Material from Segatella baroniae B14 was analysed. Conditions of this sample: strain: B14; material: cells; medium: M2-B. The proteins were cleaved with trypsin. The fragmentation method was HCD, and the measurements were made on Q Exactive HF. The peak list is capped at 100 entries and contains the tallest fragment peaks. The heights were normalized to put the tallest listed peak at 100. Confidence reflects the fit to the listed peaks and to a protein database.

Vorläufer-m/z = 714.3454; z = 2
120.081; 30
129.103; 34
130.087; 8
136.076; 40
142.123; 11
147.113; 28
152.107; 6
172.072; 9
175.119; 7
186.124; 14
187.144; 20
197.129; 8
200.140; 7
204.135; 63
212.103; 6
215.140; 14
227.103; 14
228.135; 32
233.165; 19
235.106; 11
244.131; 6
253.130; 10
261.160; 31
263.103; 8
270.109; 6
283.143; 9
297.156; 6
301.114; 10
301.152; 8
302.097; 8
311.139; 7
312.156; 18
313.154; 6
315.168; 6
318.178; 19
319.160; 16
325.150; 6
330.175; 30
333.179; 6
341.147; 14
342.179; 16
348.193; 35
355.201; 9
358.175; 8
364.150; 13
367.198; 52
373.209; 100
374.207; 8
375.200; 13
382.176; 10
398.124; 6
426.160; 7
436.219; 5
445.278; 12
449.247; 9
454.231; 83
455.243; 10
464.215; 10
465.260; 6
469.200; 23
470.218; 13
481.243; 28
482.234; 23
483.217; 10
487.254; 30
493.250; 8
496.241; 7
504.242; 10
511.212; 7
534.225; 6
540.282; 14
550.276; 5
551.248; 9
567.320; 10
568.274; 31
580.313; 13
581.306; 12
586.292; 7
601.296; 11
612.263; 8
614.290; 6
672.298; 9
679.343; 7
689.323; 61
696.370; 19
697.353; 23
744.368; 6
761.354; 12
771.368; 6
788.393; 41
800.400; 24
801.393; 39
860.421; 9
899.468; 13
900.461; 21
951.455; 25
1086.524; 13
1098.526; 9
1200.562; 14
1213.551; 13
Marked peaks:
y1 +K: 147.113
y2 +N: 261.160
y3 +N: 375.200
y4 +E: 504.242
y6 +GQ: 689.323
y7 +V: 788.393
y8 +Y: 951.455
y9 +F: 1098.526
y10 +D: 1213.551
b2 +LT: 215.140
y1-H2O: 129.103
y1-NH3: 130.087
y2-NH3: 244.131
y3-NH3: 358.175
y5-H2O: 614.290
y6-NH3: 672.298
y7-NH3: 771.368
b2-H2O: 197.129
b3-H2O: 312.156
a2: 187.144
int(TDF): 364.150
immonium F: 120.081
immonium Y: 136.076
Interpretation: LTDFYVGQENNK (99%)
PTMs: none; Chemical formula: C63H94N16O22; Monoisotopic mass: 1426.6729 Da; Error: +2.4 ppm; Matched intensity: 27%; Bonds covered: 9 of 11; Source protein: Putative polygalacturonase (PBR_0366, D8DY17); Position in protein: 127-138; Taxon: Segatella baroniae; Stretches of unproven order: L1-T2, G7-Q8